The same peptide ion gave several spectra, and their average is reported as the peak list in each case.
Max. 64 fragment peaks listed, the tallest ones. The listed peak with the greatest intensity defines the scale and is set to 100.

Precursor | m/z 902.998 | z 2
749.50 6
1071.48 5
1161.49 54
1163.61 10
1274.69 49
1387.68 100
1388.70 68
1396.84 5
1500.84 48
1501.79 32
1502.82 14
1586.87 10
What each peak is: y11+ 1161.49, y13+ 1387.68, y12+ or b9+ 1274.69, y13+ 13C 1388.70
Putative IDs:
1. [iTRAQ8plex]-ILLC[Carbamidomethyl]QSSPASAPTR - about even

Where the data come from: The sample was taken from Arabidopsis thaliana. Spectra were acquired by CID fragmentation. MS2 resolution: low (0.5 m/z tolerance).